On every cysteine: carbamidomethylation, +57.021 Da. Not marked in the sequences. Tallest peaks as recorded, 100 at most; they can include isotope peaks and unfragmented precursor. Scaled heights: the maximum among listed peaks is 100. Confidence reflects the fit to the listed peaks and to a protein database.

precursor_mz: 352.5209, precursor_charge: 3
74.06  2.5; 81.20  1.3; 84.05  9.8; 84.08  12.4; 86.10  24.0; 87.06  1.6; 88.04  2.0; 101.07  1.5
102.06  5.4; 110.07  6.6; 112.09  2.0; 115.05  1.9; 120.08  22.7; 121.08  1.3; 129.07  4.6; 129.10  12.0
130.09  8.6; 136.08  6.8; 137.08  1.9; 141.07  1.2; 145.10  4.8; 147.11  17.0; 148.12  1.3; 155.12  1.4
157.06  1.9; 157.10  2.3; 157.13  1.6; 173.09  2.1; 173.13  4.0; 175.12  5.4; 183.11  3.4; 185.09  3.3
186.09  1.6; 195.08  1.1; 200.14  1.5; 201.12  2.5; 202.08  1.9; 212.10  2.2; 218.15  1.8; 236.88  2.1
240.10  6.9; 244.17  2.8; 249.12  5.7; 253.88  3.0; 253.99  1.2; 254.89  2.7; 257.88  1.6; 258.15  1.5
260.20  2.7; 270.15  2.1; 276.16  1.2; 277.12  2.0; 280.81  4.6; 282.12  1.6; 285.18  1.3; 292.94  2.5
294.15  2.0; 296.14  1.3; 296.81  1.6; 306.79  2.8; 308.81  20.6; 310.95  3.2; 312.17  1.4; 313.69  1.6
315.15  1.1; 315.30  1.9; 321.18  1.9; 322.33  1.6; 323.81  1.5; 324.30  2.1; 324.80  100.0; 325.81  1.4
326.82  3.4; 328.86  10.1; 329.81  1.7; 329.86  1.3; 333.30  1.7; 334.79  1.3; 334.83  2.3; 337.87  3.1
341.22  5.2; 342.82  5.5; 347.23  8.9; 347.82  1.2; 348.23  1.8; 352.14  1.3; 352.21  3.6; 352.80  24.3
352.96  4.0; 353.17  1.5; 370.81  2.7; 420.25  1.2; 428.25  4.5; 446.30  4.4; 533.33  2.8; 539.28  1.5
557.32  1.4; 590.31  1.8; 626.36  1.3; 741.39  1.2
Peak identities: 74.06 = y1++; 84.08 = imm(K-NH3); 86.10 = imm(L/I); 87.06 = imm(N); 88.04 = imm(D); 110.07 = imm(H); 129.10 = y1-H2O; 130.09 = y1-NH3; 147.11 = y1; 148.12 = y1 13C; 200.14 = y2-H2O; 201.12 = y2-NH3; 202.08 = b2; 218.15 = y2; 285.18 = y5++; 313.69 = y6++; 626.36 = y6; 741.39 = y7
Leading candidate: SNIDGTHIAK
Match confidence: moderate
Also possible: none
Precursor neutral mass: 1054.541 Da

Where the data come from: This sample is of Homo sapiens origin. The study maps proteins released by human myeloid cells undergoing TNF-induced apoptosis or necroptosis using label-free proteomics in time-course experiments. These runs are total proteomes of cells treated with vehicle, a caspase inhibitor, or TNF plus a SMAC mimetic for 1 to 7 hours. Sample details: time: 7 h; method: label-free. Protease used: trypsin. Acquired with HCD fragmentation.